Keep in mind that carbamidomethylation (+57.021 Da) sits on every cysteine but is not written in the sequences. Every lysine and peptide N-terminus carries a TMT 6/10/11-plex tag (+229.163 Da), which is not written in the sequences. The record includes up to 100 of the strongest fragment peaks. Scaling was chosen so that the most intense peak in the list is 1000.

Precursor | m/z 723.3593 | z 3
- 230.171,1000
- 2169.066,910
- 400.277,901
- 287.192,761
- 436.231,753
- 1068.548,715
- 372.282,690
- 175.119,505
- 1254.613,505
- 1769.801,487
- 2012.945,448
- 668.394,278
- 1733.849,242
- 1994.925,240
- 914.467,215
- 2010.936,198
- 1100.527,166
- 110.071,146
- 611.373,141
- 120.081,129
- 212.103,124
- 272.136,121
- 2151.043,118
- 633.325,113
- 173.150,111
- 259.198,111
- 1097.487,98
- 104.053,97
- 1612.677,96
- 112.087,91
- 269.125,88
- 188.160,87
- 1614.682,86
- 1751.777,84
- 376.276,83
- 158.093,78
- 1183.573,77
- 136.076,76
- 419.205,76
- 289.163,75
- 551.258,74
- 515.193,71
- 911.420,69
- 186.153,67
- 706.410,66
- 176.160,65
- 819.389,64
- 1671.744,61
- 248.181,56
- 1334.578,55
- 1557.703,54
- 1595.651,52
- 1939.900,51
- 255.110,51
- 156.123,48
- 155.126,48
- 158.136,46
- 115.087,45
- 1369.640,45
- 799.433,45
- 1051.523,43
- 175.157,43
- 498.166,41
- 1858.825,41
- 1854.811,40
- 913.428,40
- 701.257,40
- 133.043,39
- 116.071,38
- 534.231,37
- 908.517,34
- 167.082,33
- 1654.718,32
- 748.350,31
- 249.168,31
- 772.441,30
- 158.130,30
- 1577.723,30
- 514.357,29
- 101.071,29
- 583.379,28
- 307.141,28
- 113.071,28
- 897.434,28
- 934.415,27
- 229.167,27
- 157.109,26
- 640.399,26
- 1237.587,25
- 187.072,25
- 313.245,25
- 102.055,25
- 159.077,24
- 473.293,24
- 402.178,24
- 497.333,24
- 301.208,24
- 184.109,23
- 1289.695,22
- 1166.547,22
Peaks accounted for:
* 175.119 = y1 +R
* 289.163 = y2 +N
* 436.231 = y3 +F
* 551.258 = y4 +D
* 908.517 = y5 +K
* 1068.548 = y6 +C
* 1183.573 = y7 +D
* 1254.613 = y8 +A
* 1369.640 = y9 +D
* 1557.703 = y11 +GM
* 1671.744 = y12 +N
* 287.192 = b1 +G
* 400.277 = b2 +L
* 497.333 = b3 +P
* 611.373 = b4 +N
* 668.394 = b5 +G
* 799.433 = b6 +M
* 914.467 = b7 +D
* 1100.527 = b9 +AD
* 157.109 = y1-H2O
* 158.093 = y1-NH3
* 272.136 = y2-NH3
* 419.205 = y3-NH3
* 534.231 = y4-NH3
* 1051.523 = y6-NH3
* 1166.547 = y7-NH3
* 1237.587 = y8-NH3
* 1654.718 = y12-NH3
* 1751.777 = y13-NH3
* 897.434 = b7-NH3
* 259.198 = a1
* 372.282 = a2
* 583.379 = a4
* 640.399 = a5
* 159.077 = int. DA-CO
* 184.109 = int. PN-CO
* 187.072 = int. DA
* 212.103 = int. PN
* 269.125 = int. PNG
* 473.293 = int. KD
* 515.193 = int. PNGMD
* 633.325 = int. DCK
* 748.350 = int. DCKD
* 104.053 = Imm-M
* 112.087 = Imm-R-NH3
* 120.081 = Imm-F
* 133.043 = Imm-C(cam)
* 230.171 = intact tag
Candidate peptides:
1) GLPNGMDADCKDFNR | almost certain
Mods: only the fixed ones
Molecular formula: C85[13C]8H148N24[15N]2O29S2
Theoretical neutral mass: 2167.0556 Da
Precursor mass error: +0.2 ppm
Explained intensity: 64%
Bonds covered: 14 of 14
Species: Homo sapiens
Neutral mass: 2167.056 Da
Stretches of unproven order: none

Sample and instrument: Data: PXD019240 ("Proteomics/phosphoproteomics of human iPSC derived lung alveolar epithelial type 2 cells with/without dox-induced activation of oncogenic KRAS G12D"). The sample was obtained from Homo sapiens. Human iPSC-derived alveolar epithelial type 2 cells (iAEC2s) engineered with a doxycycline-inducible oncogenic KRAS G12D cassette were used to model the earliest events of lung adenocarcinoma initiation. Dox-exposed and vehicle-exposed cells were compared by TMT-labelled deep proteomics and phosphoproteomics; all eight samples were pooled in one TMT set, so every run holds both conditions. The sample: strain: iPSC line with NKX2-1 GFP and SFTPC tdTomato reporters; material: iPSC-derived alveolar epithelial type 2 cells; genotype: doxycycline-inducible KRAS G12D in AAVS1; extract: whole proteome; tmt mix: doxycycline vs vehicle. enzyme=trypsin. These spectra were measured on Q Exactive HF-X. Peaks come from MaxQuant's processed lists, in which most multiply charged fragments are given as 1+.